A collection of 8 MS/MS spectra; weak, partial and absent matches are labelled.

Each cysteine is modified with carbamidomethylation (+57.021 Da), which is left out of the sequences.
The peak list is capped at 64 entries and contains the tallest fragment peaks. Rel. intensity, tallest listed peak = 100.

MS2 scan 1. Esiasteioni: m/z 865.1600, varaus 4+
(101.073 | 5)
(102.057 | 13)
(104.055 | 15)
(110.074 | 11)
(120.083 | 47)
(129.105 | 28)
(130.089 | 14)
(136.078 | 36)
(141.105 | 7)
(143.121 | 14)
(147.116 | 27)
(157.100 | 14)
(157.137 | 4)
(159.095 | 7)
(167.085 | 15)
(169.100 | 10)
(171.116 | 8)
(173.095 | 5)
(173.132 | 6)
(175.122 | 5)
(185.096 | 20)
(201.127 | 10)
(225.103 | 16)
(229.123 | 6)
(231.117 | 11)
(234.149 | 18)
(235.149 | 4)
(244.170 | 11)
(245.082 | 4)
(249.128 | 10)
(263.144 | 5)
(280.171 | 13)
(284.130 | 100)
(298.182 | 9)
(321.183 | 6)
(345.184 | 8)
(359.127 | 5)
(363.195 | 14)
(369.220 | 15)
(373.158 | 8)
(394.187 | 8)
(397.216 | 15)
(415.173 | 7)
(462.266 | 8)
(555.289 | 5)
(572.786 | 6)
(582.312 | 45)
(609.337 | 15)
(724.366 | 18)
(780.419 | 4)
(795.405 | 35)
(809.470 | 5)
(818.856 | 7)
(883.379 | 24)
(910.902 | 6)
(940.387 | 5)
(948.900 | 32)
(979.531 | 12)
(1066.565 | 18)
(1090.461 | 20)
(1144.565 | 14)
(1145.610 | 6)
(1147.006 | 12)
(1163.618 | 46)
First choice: LLEKSHCIAEVENDEMPADLPSLAADFVESK (45%)
Ion assignments: [(104.055, "imm M"), (110.074, "imm H"), (120.083, "imm F"), (147.116, "y1+"), (173.095, "y3-H2O++"), (234.149, "y2+"), (345.184, "y3-H2O+"), (582.312, "y11++")]

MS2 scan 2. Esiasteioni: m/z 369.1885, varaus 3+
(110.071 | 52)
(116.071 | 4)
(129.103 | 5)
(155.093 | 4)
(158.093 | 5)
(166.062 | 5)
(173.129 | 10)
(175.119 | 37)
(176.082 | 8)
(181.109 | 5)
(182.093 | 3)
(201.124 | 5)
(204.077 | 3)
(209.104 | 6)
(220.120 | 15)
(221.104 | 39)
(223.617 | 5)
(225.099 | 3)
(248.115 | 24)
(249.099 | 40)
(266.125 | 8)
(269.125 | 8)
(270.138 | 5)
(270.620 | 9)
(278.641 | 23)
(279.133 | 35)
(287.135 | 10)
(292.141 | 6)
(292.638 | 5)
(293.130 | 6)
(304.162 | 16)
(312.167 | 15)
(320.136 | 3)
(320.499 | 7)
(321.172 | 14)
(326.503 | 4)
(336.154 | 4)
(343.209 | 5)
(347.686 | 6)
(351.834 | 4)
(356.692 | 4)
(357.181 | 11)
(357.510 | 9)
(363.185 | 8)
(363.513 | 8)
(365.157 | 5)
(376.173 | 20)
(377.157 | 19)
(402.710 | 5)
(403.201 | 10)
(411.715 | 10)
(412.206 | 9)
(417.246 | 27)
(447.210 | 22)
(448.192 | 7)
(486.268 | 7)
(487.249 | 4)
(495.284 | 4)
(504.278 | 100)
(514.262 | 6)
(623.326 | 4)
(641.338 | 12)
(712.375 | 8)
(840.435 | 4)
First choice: QHQAHSLER (99%)
Error: +1.1 ppm
Backbone bonds with an ion: 8 of 8
Ion assignments: [(110.071, "imm H"), (158.093, "y1-NH3+"), (173.129, "SL-CO internal"), (175.119, "y1+"), (181.109, "AH-CO internal"), (201.124, "SL internal"), (209.104, "AH internal"), (225.099, "HS internal"), (248.115, "b2-H2O+"), (249.099, "b2-NH3+"), (266.125, "b2+"), (287.135, "y2-NH3+"), (292.638, "b5-H2O++"), (293.130, "b5-NH3++"), (304.162, "y2+"), (312.167, "y5-H2O++"), (321.172, "y5++"), (326.503, "y8+++"), (336.154, "b6-H2O++"), (347.686, "y6-H2O++"), (356.692, "y6++"), (363.185, "precursor-H2O+++"), (363.513, "precursor-NH3+++"), (376.173, "b3-H2O+"), (377.157, "b3-NH3+"), (411.715, "y7-H2O++"), (412.206, "y7-NH3++"), (417.246, "y3+"), (447.210, "b4-H2O+"), (448.192, "b4-NH3+"), (486.268, "y4-H2O+"), (487.249, "y4-NH3+"), (504.278, "y4+"), (623.326, "y5-H2O+"), (641.338, "y5+"), (712.375, "y6+"), (840.435, "y7+")]

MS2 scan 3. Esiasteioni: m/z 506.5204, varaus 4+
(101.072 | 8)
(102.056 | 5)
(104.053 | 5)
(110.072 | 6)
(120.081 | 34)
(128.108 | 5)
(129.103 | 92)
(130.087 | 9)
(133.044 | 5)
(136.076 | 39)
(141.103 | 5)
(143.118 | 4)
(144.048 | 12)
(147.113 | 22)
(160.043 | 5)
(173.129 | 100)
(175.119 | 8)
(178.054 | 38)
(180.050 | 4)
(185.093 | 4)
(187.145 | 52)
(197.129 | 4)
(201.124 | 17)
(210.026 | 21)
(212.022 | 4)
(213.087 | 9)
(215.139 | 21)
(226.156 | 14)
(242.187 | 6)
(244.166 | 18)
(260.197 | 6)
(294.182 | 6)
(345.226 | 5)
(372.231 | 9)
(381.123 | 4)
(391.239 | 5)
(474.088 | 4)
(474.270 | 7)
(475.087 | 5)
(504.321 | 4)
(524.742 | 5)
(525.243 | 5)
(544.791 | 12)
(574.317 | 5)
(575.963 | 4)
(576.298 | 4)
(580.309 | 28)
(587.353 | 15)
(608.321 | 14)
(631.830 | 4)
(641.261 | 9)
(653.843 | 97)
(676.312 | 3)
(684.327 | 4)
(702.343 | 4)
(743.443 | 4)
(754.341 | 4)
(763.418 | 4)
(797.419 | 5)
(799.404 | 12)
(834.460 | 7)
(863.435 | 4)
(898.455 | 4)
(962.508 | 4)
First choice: SIPKGFMDGKQACVLMIK (99%)
Error: +3.0 ppm
Backbone bonds with an ion: 12 of 17
Ion assignments: [(101.072, "imm Q"), (104.053, "imm M"), (120.081, "imm F"), (129.103, "y1-H2O+"), (130.087, "y1-NH3+"), (133.044, "imm C(cam)"), (147.113, "y1+"), (173.129, "a2+"), (201.124, "b2+"), (242.187, "y2-H2O+"), (260.197, "y2+"), (391.239, "y3+"), (504.321, "y4+"), (574.317, "y10++"), (575.963, "y15+++"), (576.298, "y15+++ M+1"), (608.321, "y16+++"), (631.830, "y11++"), (676.312, "PKGFMD internal"), (763.418, "y6+"), (799.404, "y14++"), (834.460, "y7+"), (863.435, "y15++"), (962.508, "y8+")]

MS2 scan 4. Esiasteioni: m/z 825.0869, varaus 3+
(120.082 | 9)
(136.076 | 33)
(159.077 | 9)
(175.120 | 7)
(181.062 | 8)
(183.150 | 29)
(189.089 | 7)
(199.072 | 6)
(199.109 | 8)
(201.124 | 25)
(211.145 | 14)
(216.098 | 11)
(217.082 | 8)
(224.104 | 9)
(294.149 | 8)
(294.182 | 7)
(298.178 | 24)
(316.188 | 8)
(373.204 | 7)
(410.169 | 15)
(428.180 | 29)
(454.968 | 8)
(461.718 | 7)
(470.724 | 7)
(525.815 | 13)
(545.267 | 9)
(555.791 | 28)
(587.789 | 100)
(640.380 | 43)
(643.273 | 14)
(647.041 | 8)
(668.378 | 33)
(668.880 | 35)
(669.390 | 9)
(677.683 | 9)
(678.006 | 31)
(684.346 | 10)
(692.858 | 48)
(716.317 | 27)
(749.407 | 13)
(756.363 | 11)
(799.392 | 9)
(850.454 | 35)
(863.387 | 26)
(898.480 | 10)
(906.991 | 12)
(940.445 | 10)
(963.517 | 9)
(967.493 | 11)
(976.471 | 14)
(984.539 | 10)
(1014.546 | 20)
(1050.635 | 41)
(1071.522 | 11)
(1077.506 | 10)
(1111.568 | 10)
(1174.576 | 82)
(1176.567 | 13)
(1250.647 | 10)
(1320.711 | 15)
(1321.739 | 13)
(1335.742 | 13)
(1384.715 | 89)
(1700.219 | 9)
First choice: ESAGTSQITTLPLPTLFGNNHM(ox)K (99%)
Error: +2.8 ppm
Backbone bonds with an ion: 11 of 22
Ion assignments: [(120.082, "imm F"), (159.077, "SA internal"), (183.150, "LP-CO internal"), (189.089, "a2+"), (199.072, "b2-H2O+"), (199.109, "PT internal"), (211.145, "LP internal"), (216.098, "SQ internal"), (217.082, "b2+"), (294.149, "y2+"), (298.178, "ITT-H2O internal"), (316.188, "ITT internal"), (428.180, "b5-H2O+"), (555.791, "y10-CH4SO++"), (587.789, "y10++"), (643.273, "b7-H2O+"), (684.346, "y12-NH3++"), (692.858, "y12++"), (716.317, "y6+"), (749.407, "y13++"), (756.363, "b8-H2O+"), (799.392, "y7-CH4SO+"), (850.454, "y15++"), (863.387, "y7+"), (898.480, "y16-NH3++"), (906.991, "y16++"), (976.471, "b10+"), (1014.546, "y18++"), (1071.522, "b11-H2O+"), (1077.506, "y9+"), (1174.576, "y10+"), (1320.711, "y12-CH4SO+"), (1384.715, "y12+")]

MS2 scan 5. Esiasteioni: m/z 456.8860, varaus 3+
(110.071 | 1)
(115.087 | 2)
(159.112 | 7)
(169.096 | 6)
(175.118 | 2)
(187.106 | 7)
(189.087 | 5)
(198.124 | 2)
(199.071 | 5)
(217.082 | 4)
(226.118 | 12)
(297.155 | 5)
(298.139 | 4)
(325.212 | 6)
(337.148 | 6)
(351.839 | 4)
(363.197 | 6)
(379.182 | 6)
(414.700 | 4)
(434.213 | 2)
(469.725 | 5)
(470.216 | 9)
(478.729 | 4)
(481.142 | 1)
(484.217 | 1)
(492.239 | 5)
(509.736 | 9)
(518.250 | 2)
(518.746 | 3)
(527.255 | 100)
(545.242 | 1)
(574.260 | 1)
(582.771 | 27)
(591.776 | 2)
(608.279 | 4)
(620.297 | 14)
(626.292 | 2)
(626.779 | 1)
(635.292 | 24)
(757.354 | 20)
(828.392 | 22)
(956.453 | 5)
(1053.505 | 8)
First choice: VSEPQAHQESTR (99%)
Error: -5.0 ppm
Backbone bonds with an ion: 10 of 11
Ion assignments: [(110.071, "imm H"), (159.112, "a2+"), (169.096, "b2-H2O+"), (175.118, "y1+"), (187.106, "b2+"), (189.087, "ST internal"), (198.124, "PQ-CO internal"), (199.071, "SE-H2O internal"), (217.082, "SE internal"), (226.118, "PQ internal"), (297.155, "PQA internal"), (298.139, "b3-H2O+"), (351.839, "y9+++"), (363.197, "y3+"), (379.182, "y6++"), (414.700, "y7++"), (434.213, "PQAH internal"), (469.725, "y8-H2O++"), (470.216, "y8-NH3++"), (478.729, "y8++"), (492.239, "y4+"), (518.250, "y9-H2O++"), (518.746, "y9-NH3++"), (527.255, "y9++"), (582.771, "y10-H2O++"), (591.776, "y10++"), (620.297, "y5+"), (626.292, "y11-H2O++"), (626.779, "y11-NH3++"), (635.292, "y11++"), (757.354, "y6+"), (828.392, "y7+"), (956.453, "y8+"), (1053.505, "y9+")]

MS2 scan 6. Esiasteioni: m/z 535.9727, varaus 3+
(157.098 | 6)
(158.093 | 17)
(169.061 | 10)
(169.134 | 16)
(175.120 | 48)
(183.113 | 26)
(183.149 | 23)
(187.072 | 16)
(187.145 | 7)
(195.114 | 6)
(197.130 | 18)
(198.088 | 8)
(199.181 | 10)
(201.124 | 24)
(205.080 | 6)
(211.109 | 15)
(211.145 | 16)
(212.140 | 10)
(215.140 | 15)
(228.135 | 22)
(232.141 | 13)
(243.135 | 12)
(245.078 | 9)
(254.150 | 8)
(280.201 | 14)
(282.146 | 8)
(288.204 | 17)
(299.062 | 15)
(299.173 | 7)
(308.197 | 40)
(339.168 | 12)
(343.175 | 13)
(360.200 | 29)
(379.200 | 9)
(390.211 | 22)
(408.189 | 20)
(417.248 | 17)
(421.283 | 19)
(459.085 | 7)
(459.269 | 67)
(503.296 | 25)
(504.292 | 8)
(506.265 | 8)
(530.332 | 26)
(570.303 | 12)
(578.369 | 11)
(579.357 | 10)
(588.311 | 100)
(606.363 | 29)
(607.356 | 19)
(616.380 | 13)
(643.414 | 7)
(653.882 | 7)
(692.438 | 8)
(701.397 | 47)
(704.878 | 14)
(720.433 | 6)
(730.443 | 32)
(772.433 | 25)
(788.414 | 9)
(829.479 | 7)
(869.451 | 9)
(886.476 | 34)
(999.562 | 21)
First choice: EGLPPILNALEVQGR (99%)
Error: +4.8 ppm
Backbone bonds with an ion: 11 of 14
Ion assignments: [(158.093, "y1-NH3+"), (169.061, "b2-H2O+"), (175.120, "y1+"), (183.149, "LP-CO internal"), (187.072, "b2+"), (195.114, "PP internal"), (211.145, "LP internal"), (215.140, "LE-CO internal"), (228.135, "LN internal"), (232.141, "y2+"), (243.135, "LE internal"), (282.146, "b3-H2O+"), (299.173, "LNA internal"), (308.197, "LPP internal"), (343.175, "y3-NH3+"), (360.200, "y3+"), (379.200, "b4-H2O+"), (421.283, "LPPI internal"), (459.269, "y4+"), (570.303, "y5-H2O+"), (588.311, "y5+"), (606.363, "PPILNA internal"), (653.882, "y12++"), (692.438, "a7+"), (701.397, "y6+"), (720.433, "b7+"), (772.433, "y7+"), (869.451, "y8-NH3+"), (886.476, "y8+"), (999.562, "y9+")]

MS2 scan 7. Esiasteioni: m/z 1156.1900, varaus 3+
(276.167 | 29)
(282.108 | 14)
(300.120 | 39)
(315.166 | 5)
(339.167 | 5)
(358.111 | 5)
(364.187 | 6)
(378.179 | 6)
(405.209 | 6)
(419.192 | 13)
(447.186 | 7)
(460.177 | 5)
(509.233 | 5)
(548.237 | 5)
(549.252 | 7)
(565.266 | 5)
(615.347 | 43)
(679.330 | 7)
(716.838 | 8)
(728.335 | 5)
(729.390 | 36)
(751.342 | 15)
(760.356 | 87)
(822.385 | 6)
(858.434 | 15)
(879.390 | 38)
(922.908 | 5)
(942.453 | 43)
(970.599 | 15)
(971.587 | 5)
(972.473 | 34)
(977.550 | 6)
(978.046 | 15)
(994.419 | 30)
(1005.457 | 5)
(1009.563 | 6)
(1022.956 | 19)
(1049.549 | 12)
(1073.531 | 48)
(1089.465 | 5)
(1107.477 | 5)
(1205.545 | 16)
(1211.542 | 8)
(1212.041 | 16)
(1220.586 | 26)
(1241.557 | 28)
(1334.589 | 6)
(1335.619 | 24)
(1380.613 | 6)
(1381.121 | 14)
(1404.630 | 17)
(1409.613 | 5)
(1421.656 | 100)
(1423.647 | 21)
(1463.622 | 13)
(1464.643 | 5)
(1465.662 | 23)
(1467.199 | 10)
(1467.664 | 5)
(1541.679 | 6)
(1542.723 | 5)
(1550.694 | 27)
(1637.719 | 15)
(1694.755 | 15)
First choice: GCKVDNSSLTGESEPQ(deam)TRSPDFTNENPLETR (45%); or GCKVDNSSLTGESEPQTRSPDFTNENPLETR selected as M+1 (35%); or GCKVDN(deam)SSLTGESEPQTRSPDFTNENPLETR (10%)
Ion assignments, taking the likeliest candidate: [(276.167, "y2+"), (282.108, "SPD-H2O internal"), (300.120, "SPD internal"), (405.209, "y3+"), (447.186, "SPDF internal"), (615.347, "y5+"), (716.838, "y12++"), (729.390, "y6+"), (751.342, "y13-H2O++"), (760.356, "y13++"), (858.434, "y7+"), (972.473, "y8+"), (1073.531, "y9+"), (1220.586, "y10+"), (1335.619, "y11+"), (1464.643, "b14+"), (1637.719, "b30-H2O++")]

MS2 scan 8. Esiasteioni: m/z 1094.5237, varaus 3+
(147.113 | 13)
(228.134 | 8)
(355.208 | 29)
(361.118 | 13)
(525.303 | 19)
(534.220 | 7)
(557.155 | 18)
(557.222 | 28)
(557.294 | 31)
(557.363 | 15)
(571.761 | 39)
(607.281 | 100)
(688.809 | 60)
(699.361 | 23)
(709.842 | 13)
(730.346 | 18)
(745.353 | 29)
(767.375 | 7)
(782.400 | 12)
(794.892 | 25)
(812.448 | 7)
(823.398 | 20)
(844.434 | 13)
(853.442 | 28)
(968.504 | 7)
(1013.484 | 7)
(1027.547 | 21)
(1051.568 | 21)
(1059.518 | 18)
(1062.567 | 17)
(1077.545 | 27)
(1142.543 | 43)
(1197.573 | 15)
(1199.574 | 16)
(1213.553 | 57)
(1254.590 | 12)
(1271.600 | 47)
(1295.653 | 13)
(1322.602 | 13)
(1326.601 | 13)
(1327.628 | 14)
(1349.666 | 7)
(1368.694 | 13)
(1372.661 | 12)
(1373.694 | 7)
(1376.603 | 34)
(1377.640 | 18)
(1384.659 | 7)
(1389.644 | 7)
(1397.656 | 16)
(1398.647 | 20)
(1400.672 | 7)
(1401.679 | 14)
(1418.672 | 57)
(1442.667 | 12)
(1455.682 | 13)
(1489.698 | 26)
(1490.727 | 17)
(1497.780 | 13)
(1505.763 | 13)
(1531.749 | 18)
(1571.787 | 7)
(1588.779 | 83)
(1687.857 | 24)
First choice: (carb)-SSAVMALQEASEAYLVGLFEDTNLCAIHAK (90%)
Error: -7.7 ppm
Backbone bonds with an ion: 11 of 29
Ion assignments: [(147.113, "y1+"), (355.208, "y3+"), (699.361, "y6+"), (709.842, "y12++"), (794.892, "y14++"), (812.448, "y7+"), (844.434, "y15++"), (1013.484, "b10-H2O+"), (1027.547, "y9+"), (1142.543, "y10+"), (1254.590, "y11-NH3+"), (1271.600, "y11+"), (1373.694, "y25-NH3++"), (1400.672, "y12-H2O+"), (1418.672, "y12+"), (1531.749, "y13+"), (1588.779, "y14+"), (1687.857, "y15+")]

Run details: The sample was taken from Homo sapiens. Note that fragmentation was by HCD.